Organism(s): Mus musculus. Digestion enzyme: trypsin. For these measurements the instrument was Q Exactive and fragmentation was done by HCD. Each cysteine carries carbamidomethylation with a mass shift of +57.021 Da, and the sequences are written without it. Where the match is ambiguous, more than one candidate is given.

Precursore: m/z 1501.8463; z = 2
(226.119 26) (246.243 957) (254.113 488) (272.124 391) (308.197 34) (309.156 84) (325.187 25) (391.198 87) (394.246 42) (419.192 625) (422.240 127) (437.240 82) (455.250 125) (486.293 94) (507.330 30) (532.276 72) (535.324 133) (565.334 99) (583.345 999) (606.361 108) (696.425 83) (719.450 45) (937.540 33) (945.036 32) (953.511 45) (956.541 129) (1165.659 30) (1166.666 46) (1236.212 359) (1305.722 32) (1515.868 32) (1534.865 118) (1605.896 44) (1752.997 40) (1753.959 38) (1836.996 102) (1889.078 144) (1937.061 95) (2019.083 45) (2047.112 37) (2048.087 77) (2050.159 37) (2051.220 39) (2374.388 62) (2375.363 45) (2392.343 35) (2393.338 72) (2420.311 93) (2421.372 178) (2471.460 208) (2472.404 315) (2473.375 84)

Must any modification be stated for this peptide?
Yes, the peptide has acetylation on the N-terminus.

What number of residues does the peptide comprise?
A total of 26 residues.

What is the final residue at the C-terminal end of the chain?
Lysine, K.

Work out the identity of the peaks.
y_5 583.345, b_3 419.192, b_2-H2O 254.113, b_2 272.124, y_22^2 1236.212, internal PPNLL 535.324, y_8 956.541, internal LPPN 422.240, y_13 1534.865, internal PPNLLA 606.361, b_16 1836.996, y_5-H2O 565.334, y_17 1937.061, y_4 486.293, b_21 2420.311, a_3 391.198, internal PPN 309.156, y_6 696.425, internal PPLE 437.240, b_4 532.276, a_21+i 2393.338, y_21 2374.388, y_10 1166.666, b_8 953.511, y_14 1605.896, y_15 1752.997, b_18 2047.112, y_18 2050.159, a_21 2392.343, internal LPP 308.197, internal PNL 325.187

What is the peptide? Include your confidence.
(ac)-TQFLPPNLLALFAPRDPIPYLPPLEK - confident, 99%

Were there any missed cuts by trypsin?
Missed sites: 1, after R15.